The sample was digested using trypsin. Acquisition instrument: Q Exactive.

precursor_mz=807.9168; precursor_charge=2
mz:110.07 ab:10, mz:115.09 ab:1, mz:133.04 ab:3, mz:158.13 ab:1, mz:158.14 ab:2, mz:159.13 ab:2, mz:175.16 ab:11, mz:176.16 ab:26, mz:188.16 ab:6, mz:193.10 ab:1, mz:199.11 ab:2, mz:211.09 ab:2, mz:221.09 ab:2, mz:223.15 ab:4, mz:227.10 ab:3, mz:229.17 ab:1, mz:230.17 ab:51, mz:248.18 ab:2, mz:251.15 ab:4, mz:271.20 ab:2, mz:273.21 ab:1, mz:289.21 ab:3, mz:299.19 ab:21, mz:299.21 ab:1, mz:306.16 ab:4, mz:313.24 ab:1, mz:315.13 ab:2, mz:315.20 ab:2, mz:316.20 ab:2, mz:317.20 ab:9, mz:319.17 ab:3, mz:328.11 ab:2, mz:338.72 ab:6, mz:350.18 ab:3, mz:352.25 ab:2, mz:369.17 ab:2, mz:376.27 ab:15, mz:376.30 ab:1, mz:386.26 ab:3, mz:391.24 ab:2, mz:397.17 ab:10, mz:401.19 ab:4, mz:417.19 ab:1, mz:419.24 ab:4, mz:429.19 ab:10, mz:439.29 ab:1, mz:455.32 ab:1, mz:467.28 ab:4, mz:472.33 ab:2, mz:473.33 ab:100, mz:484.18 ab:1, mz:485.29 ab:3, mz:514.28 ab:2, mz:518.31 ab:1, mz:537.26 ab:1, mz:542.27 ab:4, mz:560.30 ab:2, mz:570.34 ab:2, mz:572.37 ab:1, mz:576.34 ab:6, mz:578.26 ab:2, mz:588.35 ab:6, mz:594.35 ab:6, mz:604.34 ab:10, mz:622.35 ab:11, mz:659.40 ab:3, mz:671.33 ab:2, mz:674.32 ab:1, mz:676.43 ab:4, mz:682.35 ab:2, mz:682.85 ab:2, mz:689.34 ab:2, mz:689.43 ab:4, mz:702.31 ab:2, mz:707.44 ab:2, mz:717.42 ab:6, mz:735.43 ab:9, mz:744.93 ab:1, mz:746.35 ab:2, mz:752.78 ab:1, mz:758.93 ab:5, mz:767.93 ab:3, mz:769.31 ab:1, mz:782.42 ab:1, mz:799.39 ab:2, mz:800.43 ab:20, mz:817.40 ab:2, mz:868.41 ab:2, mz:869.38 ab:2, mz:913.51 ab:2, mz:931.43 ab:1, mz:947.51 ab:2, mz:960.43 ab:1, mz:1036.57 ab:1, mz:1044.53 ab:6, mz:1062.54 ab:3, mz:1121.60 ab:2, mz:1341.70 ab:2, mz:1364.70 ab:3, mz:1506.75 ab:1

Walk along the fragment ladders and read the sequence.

The neutral mass of the precursor (m/z 807.9168, 2+) is 1613.819 Da.

y series, reading in from the C-terminus, initial value water plus a proton (19.018):
y1 376.27: +357.25 = K(+229.16)
y2 473.33: +97.06 = P
y3 588.35: +115.02 = D
y5 800.43: +212.08 = tentatively D + P, order unknown
y6 913.51: +113.08 = L/I
y8 1121.60: +208.09 = tentatively A + H, order unknown
Last y ion to MH+: 493.23 = a gap, not read here

We read the b series from the N-terminus, starting from a proton (1.007):
b1 397.17: +396.16 = S(+79.97) with the terminal +229.16
b(n) 702.31: +305.14 = a gap, not read here

Joining the ladders at b 397.17 and y 1121.60: 97.06 = P

Result: [TMT6plex]-S[Phospho]P<208.09>L<212.08>DPK[TMT6plex], incomplete where a mass is shown. Any L could be I.

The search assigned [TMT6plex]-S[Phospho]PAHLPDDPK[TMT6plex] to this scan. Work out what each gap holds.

- AH: calculated 208.096, observed 208.09
- PD: calculated 212.080, observed 212.08
The whole peptide comes to 1613.822 Da, against 1613.819 measured.

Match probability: 0.99
Identified fragments:
  473.33 y2
  230.17 tag ion
  800.43 y5
  376.27 y1
  604.34 b4-H3PO4
  110.07 Imm-H
  397.17 b1
  1044.53 b8-H3PO4
  588.35 y3
  717.42 b5-H3PO4
  758.93 precursor-H3PO4^2
  306.16 internal PAH
  419.24 internal PAHL
  467.28 b3-H3PO4
  913.51 y6
  702.31 b4
  369.17 a1
  570.34 y3-H2O
  328.11 internal PDD
  1121.60 y8
  782.42 y5-H2O
  537.26 a3
  455.32 y2-H2O
  674.32 a4